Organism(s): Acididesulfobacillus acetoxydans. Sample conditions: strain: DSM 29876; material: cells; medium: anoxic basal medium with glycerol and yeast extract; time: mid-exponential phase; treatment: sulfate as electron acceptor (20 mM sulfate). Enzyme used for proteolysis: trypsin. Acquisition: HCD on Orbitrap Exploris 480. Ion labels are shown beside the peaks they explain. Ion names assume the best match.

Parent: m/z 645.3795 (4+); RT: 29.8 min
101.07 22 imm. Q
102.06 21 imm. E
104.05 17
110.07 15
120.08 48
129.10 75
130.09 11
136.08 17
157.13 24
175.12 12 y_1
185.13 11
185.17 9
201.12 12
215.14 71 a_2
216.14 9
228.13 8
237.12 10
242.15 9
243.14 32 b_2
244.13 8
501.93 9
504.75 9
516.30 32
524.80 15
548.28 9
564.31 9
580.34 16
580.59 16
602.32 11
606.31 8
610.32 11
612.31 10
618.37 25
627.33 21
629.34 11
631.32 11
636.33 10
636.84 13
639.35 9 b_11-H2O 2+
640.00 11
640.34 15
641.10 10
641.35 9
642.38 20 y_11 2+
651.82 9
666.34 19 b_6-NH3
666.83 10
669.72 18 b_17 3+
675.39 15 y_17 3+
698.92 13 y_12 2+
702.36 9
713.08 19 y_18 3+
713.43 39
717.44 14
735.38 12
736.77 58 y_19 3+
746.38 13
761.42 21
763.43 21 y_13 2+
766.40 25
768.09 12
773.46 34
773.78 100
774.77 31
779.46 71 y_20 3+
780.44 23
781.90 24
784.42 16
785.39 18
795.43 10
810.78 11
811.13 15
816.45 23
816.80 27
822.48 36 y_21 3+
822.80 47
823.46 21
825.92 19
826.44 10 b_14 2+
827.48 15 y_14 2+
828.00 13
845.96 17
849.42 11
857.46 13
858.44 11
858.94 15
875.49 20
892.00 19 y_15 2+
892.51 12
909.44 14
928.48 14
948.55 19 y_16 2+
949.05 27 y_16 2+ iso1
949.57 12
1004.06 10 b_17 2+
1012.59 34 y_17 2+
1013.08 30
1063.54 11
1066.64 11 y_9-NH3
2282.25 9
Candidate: LEQAIQLEKEIAERKNLLGNLR
Posterior probability: 0.99
Not ruled out: none in contention
Modified residues: none
Elemental formula: C112H196N34O35
Mass error: +11.1 ppm
Intensity explained: 31%
Bonds covered: 14 of 21
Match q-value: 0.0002
Protein match: Nuclease SbcCD subunit C (DEACI_0396, A0A8S0VVR2)
Protein positions: 354-375
Protein's organism: Acididesulfobacillus acetoxydans
Observed mass: 2577.489 Da
Order not fixed by the main ion series: A12-R14, K15-L17, L18-L21